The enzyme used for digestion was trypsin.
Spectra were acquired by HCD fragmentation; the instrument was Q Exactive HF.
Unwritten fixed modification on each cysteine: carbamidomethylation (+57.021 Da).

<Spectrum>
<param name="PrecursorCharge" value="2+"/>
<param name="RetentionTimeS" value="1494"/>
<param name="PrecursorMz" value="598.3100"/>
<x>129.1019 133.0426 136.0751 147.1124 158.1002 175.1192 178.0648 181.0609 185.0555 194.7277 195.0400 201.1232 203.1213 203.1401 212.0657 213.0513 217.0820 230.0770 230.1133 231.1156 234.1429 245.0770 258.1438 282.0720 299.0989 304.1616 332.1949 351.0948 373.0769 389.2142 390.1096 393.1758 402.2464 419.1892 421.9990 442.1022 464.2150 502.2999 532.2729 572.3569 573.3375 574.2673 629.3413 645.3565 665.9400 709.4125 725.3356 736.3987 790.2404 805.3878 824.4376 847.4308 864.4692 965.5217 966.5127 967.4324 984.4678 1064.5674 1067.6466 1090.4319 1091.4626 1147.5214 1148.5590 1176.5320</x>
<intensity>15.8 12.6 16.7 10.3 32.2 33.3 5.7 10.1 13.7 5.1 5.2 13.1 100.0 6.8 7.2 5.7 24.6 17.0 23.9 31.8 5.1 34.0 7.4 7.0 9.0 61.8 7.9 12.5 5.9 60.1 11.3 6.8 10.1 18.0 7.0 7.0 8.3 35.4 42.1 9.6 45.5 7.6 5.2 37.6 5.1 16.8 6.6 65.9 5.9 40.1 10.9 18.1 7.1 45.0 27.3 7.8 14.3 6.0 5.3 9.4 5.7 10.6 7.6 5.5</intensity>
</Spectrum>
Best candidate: MVTQYAIGGQK
Est. probability: 99%
Formula: C52H86N14O16S | Mass error: -1.0 ppm | Measured neutral mass: 1194.605 Da | Stretches of unproven order: G9-Q10
Peak assignments: 129.1019 = y1-H2O, 136.0751 = immonium Y, 147.1124 = y1, 203.1213 = a2, 231.1156 = b2, 258.1438 = y2-NH3, 332.1949 = y3, 389.2142 = y4, 393.1758 = int TQY, 464.2150 = int TQYA, 502.2999 = y5, 573.3375 = y6, 736.3987 = y7, 847.4308 = y8-NH3, 864.4692 = y8, 965.5217 = y9, 1064.5674 = y10